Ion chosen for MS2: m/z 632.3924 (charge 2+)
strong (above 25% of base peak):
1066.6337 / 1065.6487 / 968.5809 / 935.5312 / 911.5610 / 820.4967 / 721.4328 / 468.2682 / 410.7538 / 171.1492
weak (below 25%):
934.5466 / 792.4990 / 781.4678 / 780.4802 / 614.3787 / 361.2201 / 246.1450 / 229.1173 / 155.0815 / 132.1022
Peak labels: y1 at 132.1022, y2 at 246.1450, y8 at 911.5610, y9 at 968.5809, y10 at 1065.6487, b8 at 820.4967, b8^2 at 410.7538, y2-17 at 229.1173, a2 at 171.1492, internal PG at 155.0815
Best candidate: VVPGPTRLVVNL
Probability: 99%
Other candidates: none in contention
Elemental formula: C58H102N16O15
Explained intensity: 57%
Bond coverage: 6 of 11
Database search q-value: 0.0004
Specificity: one end was not made by the enzyme

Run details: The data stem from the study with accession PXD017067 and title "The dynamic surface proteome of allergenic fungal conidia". Proteins were subjected to digestion with trypsin. Instrument = Q Exactive.